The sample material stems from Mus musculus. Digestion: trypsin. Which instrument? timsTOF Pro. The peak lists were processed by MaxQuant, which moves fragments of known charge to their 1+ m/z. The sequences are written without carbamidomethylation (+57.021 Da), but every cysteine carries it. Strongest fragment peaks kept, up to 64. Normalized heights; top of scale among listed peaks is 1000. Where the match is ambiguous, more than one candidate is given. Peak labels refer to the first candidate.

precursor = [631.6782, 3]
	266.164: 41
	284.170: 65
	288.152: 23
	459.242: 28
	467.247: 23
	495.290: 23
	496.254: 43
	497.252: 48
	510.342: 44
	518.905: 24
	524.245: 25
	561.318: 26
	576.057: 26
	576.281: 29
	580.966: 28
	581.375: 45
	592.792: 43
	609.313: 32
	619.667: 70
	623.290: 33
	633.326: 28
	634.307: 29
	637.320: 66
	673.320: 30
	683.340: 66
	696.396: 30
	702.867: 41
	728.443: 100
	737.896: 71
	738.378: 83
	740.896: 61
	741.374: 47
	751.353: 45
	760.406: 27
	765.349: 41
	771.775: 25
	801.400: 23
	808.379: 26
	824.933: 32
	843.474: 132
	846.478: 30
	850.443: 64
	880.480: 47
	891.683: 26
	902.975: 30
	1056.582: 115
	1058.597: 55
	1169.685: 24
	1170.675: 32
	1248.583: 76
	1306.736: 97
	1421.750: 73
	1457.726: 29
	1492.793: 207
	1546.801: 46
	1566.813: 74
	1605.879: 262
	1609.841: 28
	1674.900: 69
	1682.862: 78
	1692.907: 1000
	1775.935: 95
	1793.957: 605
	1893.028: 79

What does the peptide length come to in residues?
It has 17 residues.

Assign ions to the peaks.
284.170 → y2
288.152 → b3
467.247 → b9-H2O++
510.342 → y4
581.375 → y5
683.340 → b13-H2O++
702.867 → y12-NH3++
728.443 → y6
737.896 → y13-H2O++
738.378 → y13-NH3++
843.474 → y7
1056.582 → y9
1169.685 → y10
1306.736 → y11
1421.750 → y12
1492.793 → y13
1605.879 → y14
1609.841 → b15
1674.900 → y15-H2O
1692.907 → y15
1775.935 → y16-H2O
1793.957 → y16
1893.028 → precursor

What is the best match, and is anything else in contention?
VTSIADHLNVDFALIHK
Probability correct: 0.99